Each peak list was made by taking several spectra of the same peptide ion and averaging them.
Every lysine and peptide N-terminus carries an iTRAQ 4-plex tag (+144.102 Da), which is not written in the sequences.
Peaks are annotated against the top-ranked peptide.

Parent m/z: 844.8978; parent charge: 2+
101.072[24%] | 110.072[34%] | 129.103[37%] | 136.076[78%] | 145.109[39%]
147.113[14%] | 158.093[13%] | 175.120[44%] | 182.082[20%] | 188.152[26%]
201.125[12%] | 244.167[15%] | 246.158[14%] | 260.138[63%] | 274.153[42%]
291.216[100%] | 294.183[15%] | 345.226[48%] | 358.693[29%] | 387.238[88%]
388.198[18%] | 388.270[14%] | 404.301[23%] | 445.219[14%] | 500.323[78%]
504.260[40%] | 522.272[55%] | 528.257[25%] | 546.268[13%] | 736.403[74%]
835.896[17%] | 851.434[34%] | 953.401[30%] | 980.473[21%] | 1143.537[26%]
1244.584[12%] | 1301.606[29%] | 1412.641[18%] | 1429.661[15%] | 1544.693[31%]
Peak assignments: 175.120: y1 +R, 345.226: y3 +GL, 736.403: y6 +YVE, 851.434: y7 +D, 980.473: y8 +E, 1143.537: y9 +Y, 1244.584: y10 +T, 1301.606: y11 +G, 1429.661: y12 +Q, 260.138: b1 +D, 388.198: b2 +Q, 445.219: b3 +G, 546.268: b4 +T, 953.401: b7 +YED, 158.093: y1-NH3, 1412.641: y12-NH3, 528.257: b4-H2O, 835.896: precursor-H2O^2, 101.072: imm Q, 136.076: imm Y, 145.109: tag ion
Sequence: DQGTYEDYVEGLR
Certainty: firm, 99%
Alternatives: none in contention
Modifications: only the fixed ones
Share of listed intensity explained: 49%
Backbone bonds with an ion: 9 of 12
Residues the ladder does not order: Y8-E10, G11-L12

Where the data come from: The specimen is from Plasmodium falciparum. Tandem mass spectra were obtained by HCD.